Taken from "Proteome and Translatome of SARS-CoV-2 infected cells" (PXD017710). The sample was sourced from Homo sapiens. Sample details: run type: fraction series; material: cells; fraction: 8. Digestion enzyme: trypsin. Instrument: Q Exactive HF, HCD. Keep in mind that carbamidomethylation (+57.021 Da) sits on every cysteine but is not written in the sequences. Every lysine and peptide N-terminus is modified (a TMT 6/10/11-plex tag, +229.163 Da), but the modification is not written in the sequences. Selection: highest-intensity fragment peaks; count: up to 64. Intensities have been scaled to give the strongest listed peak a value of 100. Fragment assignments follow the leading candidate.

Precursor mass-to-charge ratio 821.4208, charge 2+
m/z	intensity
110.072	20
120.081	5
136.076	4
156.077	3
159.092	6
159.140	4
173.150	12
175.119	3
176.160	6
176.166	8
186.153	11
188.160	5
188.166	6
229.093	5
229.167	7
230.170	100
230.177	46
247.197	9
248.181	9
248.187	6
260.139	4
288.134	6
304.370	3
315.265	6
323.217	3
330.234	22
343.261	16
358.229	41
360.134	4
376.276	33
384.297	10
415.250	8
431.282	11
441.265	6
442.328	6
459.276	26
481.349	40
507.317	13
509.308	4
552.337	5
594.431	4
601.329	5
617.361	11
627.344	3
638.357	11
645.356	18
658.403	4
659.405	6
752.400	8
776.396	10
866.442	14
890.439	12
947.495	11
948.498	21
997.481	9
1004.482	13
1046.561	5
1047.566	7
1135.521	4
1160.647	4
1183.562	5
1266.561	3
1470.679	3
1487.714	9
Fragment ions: 376.28 = y1 +K, 507.32 = y2 +M, 638.36 = y3 +M, 752.40 = y4 +N, 866.44 = y5 +N, 997.48 = y6 +M, 1183.56 = y7 +W, 358.23 = b1 +Q, 459.28 = b2 +T, 645.36 = b3 +W, 776.40 = b4 +M, 890.44 = b5 +N, 1004.48 = b6 +N, 1135.52 = b7 +M, 1266.56 = b8 +M, 441.27 = b2-H2O, 627.34 = b3-H2O, 330.23 = a1, 431.28 = a2, 617.36 = a3, 360.13 = internal MNN, 159.09 = imm(W), 230.17 = cleaved tag
Possible identities:
- QTWMNNMMK | 0.99
Modified residues: only the fixed ones
Formula: C65[13C]8H118N16[15N]2O18S3
Theoretical neutral mass: 1640.8243 Da
Error: +1.7 ppm
Backbone bonds with an ion: 8 of 8
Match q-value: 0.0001
From protein: DNA topoisomerase 2-beta (TOP2B, Q02880)
Taxon: Homo sapiens
Measured neutral mass: 1640.827 Da
Order taken from the database: none